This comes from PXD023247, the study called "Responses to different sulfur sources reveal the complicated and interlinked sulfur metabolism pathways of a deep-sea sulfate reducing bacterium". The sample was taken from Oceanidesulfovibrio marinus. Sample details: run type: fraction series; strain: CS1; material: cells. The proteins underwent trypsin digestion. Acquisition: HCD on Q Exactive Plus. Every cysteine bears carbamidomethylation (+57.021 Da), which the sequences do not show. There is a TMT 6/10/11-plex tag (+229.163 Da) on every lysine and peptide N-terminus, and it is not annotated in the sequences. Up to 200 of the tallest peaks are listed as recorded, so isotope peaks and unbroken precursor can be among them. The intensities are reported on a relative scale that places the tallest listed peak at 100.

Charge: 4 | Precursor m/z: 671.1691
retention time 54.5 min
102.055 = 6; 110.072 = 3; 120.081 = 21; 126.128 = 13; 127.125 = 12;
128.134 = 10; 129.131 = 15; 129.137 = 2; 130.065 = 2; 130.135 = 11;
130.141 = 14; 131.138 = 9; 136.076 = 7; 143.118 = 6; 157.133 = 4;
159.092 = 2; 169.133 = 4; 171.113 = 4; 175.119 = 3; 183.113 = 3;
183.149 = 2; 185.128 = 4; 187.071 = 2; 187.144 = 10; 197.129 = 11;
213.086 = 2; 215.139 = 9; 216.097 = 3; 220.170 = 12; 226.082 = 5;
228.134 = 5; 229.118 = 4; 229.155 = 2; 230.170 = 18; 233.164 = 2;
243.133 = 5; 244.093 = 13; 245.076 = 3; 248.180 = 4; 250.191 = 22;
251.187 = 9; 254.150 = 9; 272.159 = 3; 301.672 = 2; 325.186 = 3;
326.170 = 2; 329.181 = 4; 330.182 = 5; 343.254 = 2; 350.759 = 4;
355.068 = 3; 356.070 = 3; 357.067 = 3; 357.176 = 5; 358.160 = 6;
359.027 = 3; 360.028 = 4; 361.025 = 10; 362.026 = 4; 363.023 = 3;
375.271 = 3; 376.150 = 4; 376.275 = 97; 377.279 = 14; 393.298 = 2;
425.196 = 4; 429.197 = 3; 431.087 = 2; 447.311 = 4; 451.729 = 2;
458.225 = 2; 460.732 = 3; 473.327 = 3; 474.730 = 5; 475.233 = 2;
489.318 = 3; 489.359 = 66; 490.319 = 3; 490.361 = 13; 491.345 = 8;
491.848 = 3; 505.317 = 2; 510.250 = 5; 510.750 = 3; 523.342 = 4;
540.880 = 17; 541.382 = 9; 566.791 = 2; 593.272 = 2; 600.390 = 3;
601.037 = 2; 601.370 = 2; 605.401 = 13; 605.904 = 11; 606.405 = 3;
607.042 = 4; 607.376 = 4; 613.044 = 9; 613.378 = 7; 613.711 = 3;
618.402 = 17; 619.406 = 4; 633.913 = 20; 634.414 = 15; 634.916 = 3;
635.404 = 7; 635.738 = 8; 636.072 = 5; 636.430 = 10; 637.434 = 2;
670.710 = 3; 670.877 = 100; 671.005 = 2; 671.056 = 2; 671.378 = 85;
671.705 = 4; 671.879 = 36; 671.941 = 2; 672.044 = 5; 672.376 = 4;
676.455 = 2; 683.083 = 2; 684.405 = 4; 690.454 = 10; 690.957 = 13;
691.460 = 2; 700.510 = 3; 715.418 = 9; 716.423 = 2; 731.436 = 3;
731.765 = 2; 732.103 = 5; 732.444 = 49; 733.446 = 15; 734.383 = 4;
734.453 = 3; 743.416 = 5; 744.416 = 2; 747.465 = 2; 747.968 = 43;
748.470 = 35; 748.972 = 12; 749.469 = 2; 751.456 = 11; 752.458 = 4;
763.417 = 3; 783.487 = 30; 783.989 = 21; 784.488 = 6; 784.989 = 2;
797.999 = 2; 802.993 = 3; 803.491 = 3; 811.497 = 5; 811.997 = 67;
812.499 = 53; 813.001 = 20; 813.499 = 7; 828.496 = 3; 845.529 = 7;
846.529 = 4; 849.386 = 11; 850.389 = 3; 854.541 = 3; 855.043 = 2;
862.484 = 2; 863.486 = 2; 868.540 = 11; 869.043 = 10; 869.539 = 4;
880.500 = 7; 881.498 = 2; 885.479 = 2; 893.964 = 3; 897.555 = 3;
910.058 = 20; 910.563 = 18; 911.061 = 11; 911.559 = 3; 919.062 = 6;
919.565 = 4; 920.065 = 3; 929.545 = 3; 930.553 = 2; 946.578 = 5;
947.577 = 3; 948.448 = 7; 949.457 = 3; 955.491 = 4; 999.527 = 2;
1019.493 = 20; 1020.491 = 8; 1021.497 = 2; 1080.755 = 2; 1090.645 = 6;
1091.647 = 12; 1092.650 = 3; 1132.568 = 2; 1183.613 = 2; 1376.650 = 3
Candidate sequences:
1. LKPALVEGLDAGLTINEIK [confident]
Mods: only the fixed ones
Elemental formula: C114[13C]12H216N25[15N]3O34
Calculated mass: 2680.6347 Da
Mass error: +4.7 ppm
Matched intensity: 61%
Cleavages seen: 16 of 18
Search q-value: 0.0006
Measured neutral mass: 2680.647 Da
Interpreted peaks: [(102.055, "imm(E)"), (126.128, "reporter ion"), (127.125, "reporter ion"), (128.134, "reporter ion"), (129.131, "reporter ion"), (129.137, "reporter ion"), (130.135, "reporter ion"), (130.141, "reporter ion"), (131.138, "reporter ion"), (143.118, "int. GL-28"), (157.133, "int. AL-28"), (171.113, "int. GL"), (185.128, "int. AL"), (187.071, "int. EG"), (187.144, "int. LT-28"), (197.129, "int. LT-18"), (215.139, "int. LT"), (216.097, "int. NE-28"), (226.082, "int. NE-18"), (228.134, "int. IN"), (229.118, "int. VE"), (230.170, "whole tag"), (243.133, "int. EI"), (244.093, "int. NE"), (254.150, "int. GLT-18"), (272.159, "int. GLT"), (329.181, "int. TIN"), (343.254, "b1"), (350.759, "b2^2"), (357.176, "int. INE"), (376.275, "y1"), (377.279, "y1 13C"), (458.225, "int. TINE"), (489.359, "y2"), (490.361, "y2 13C"), (491.345, "b5^2"), (491.848, "b5^2 13C"), (540.880, "b6^2"), (541.382, "b6^2 13C"), (600.390, "y3-18"), (601.370, "y3-17"), (605.401, "b7^2"), (605.904, "b7^2 13C"), (606.405, "b7^2 13C2"), (618.402, "y3"), (619.406, "y3 13C"), (633.913, "b8^2"), (634.414, "b8^2 13C"), (634.916, "b8^2 13C2"), (690.454, "b9^2"), (690.957, "b9^2 13C"), (691.460, "b9^2 13C2"), (700.510, "b2"), (715.418, "y4-17"), (716.423, "y4-17 13C"), (732.444, "y4"), (733.446, "y4 13C"), (734.453, "y4 13C2"), (747.968, "b10^2"), (748.470, "b10^2 13C"), (748.972, "b10^2 13C2"), (749.469, "b10^2 13C3"), (783.487, "b11^2"), (783.989, "b11^2 13C"), (784.488, "b11^2 13C2"), (784.989, "b11^2 13C3"), (802.993, "b12-18^2"), (803.491, "b12-18^2 13C"), (811.997, "b12^2"), (812.499, "b12^2 13C"), (813.001, "b12^2 13C2"), (813.499, "b12^2 13C3"), (828.496, "y5-17"), (845.529, "y5"), (846.529, "y5 13C"), (868.540, "b13^2"), (869.043, "b13^2 13C"), (869.539, "b13^2 13C2"), (910.058, "b14-18^2"), (910.563, "b14-18^2 13C"), (911.061, "b14-18^2 13C2"), (911.559, "b14-18^2 13C3"), (919.062, "b14^2"), (919.565, "b14^2 13C"), (920.065, "b14^2 13C2"), (929.545, "y6-17"), (930.553, "y6-17 13C"), (946.578, "y6"), (947.577, "y6 13C"), (1080.755, "b6")]